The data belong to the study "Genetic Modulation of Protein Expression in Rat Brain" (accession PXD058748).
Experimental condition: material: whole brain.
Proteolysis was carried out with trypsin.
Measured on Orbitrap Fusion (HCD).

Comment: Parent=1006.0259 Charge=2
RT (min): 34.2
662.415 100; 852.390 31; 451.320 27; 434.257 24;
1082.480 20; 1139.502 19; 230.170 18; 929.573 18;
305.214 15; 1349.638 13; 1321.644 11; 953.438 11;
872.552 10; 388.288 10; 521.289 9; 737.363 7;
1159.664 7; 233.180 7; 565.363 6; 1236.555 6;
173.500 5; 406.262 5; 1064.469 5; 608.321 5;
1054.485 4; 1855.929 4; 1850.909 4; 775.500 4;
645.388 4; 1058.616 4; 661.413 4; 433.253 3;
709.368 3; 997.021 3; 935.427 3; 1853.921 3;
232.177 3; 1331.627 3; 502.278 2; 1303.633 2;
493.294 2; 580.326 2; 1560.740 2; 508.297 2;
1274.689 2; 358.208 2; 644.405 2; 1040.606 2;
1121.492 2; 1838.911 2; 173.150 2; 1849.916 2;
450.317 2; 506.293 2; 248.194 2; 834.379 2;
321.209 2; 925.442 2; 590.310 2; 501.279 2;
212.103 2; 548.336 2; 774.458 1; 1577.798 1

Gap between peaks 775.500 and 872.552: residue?
The separation is 97.052, consistent with proline (P) at residue mass 97.053.

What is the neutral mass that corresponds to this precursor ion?
It comes to 2010.037 Da, via (m/z − 1.00728) × 2.

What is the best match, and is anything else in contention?
- (tmtpro)-ESSEDTEGPLPNK(tmtpro) | 99%

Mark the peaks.
PN internal 212.103, tag ion 305.214, a1 406.262, b1 434.257, y1 451.320, a2 493.294, b2 521.289, y2-NH3 548.336, y2 565.363, b3-H2O 590.310, b3 608.321, y3-H2O 644.405, y3-NH3 645.388, y3 662.415, a4 709.368, b4 737.363, y4 775.500, b5-H2O 834.379, b5 852.390, y5 872.552, a6 925.442, y6 929.573, b6-H2O 935.427, b6 953.438, p-H2O(2+) 997.021, y7-H2O 1040.606, a7 1054.485, y7 1058.616, b7-H2O 1064.469, b7 1082.480, b8-H2O 1121.492, b8 1139.502, y8 1159.664, b9 1236.555, y9 1274.689, a10 1321.644, b10-H2O 1331.627, b10 1349.638, b12 1560.740, y12 1577.798

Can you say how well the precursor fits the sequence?
Since the calculated m/z is 1006.0274, the error works out to -1.5 ppm.

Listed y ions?
y1, y2, y3, y4, y5, y6, y7, y8, y9 and y12.

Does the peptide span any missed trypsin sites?
None were missed.

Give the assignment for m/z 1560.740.
The ion b12 gives the peak at m/z 1560.740; it corresponds to the first 12 residues (ESSEDTEGPLPN), charge 1+.